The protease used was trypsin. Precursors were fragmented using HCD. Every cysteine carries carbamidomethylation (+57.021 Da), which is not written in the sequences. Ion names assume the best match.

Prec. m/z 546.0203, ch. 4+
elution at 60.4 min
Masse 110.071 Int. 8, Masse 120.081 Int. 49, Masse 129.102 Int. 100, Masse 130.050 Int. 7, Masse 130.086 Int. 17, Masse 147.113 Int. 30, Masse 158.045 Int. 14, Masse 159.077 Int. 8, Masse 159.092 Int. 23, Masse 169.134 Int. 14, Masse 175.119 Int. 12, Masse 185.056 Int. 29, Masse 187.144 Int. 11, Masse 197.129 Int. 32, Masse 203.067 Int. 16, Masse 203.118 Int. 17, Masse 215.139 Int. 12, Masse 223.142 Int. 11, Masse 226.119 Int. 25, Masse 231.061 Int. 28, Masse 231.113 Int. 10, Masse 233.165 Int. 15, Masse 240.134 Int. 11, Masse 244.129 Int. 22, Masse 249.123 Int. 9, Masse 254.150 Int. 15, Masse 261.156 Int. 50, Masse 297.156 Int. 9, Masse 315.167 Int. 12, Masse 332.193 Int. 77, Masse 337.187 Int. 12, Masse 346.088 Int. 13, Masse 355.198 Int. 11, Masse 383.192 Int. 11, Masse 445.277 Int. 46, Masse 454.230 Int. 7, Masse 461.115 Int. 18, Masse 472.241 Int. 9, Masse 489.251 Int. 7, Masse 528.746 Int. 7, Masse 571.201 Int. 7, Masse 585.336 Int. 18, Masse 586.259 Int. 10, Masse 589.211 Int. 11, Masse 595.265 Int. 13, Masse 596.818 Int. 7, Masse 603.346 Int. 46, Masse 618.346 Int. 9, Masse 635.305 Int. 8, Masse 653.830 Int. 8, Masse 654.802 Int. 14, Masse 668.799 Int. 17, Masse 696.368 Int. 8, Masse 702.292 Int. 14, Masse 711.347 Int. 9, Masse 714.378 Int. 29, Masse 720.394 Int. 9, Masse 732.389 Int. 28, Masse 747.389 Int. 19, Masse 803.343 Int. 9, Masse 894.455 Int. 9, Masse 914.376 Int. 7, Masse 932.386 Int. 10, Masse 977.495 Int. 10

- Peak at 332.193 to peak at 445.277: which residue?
  The gap equals 113.084 and corresponds to leucine or isoleucine (L/I), which has a residue mass of 113.084.

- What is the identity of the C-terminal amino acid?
  Lysine, symbol K.

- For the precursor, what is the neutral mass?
  Using (m/z − 1.00728) × 4, the mass is 2180.052 Da.

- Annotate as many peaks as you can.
  y1 +K at 147.113, y2 +N at 261.156, y3 +A at 332.193, y4 +L at 445.277, y4++ at 223.142, y6 +GT at 603.346, y7 +E at 732.389, b2 +N(deam)D at 231.061, b3 +D at 346.088, b4 +D at 461.115, b5 +K at 589.211, b6 +L at 702.292, b7 +T at 803.343, b8 +E at 932.386, b10++ +KE at 595.265, b11++ +F at 668.799, y1-H2O at 129.102, y1-NH3 at 130.086, y2-NH3 at 244.129, y3-NH3 at 315.167, y6-H2O at 585.336, y7-H2O at 714.378, b5-H2O at 571.201, b8-H2O at 914.376, b10-H2O++ at 586.259, a2 at 203.067, internal GT at 159.077, internal LT-CO at 187.144, internal LT-H2O at 197.129, internal LT at 215.139, internal DDKL at 472.241, imm. F at 120.081

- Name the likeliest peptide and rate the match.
    N(deam)DDDKLTEKEFIEGTLANK: 99%